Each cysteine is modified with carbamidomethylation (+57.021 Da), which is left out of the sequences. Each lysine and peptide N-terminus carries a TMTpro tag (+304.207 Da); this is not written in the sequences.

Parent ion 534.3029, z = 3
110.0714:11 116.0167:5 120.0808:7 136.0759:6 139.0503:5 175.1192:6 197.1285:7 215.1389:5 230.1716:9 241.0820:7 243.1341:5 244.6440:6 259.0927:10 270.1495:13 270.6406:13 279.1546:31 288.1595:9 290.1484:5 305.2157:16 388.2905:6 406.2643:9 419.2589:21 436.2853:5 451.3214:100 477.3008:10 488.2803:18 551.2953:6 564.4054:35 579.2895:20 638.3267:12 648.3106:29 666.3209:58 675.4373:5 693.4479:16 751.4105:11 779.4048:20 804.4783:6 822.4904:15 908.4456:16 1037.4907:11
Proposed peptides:
#1 NCSIEEIK (0.70)
#2 CNSLEEIK (0.25)
Another sequence also explains some of the peaks.
Neutral mass: 1599.887 Da
Labelled peaks for the leading candidate: 215.14: internal-IE-CO | 241.08: internal-EE-H2O | 243.13: internal-IE | 259.09: internal-EE | 305.22: tag ion | 419.26: b1 | 451.32: y1 | 551.30: a2 | 564.41: y2 | 579.29: b2 | 638.33: a3 | 648.31: b3-H2O | 666.32: b3 | 675.44: y3-H2O | 693.45: y3 | 751.41: a4 | 779.40: b4 | 804.48: y4-H2O | 822.49: y4 | 908.45: b5 | 1037.49: b6

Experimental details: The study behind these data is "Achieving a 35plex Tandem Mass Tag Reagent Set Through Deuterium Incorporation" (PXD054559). The sample was taken from Homo sapiens. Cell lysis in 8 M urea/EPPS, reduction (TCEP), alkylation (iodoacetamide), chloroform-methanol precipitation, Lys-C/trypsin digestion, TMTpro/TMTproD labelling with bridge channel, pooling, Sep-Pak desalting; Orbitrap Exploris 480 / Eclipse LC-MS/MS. Sample conditions: material: cells. Proteolysis was carried out with trypsin. Fragmentation method: HCD.